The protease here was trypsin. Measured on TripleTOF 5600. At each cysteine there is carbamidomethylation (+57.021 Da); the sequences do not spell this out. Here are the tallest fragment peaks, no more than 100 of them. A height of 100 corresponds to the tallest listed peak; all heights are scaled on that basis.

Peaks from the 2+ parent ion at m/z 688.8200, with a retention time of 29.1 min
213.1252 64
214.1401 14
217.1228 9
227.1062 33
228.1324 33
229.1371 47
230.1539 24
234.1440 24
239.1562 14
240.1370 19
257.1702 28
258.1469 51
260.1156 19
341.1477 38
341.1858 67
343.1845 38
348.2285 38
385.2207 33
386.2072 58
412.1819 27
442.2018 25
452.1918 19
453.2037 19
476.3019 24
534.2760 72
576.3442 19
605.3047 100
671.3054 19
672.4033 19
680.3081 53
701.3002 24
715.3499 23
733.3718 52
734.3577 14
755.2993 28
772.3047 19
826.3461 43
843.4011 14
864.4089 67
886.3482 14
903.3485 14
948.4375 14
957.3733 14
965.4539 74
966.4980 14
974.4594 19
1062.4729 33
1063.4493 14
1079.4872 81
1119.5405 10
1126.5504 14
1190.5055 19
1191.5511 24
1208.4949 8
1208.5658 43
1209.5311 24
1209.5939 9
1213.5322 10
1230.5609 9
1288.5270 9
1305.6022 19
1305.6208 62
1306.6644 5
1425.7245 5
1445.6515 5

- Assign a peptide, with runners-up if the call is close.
  APENTMQAMQQK
Confidence: secure, 99%

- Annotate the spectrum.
  m/z 258.1469: y2-17
m/z 341.1477: PEN internal
m/z 385.2207: y3-18
m/z 386.2072: y3-17
m/z 412.1819: b4
m/z 534.2760: y4
m/z 605.3047: y5
m/z 680.3081: parent-17^2+
m/z 733.3718: y6
m/z 755.2993: b7-17
m/z 826.3461: b8-17
m/z 864.4089: y7
m/z 948.4375: y8-17
m/z 957.3733: b9-17
m/z 965.4539: y8
m/z 1062.4729: y9-17
m/z 1079.4872: y9
m/z 1190.5055: y10-18
m/z 1305.6022: y11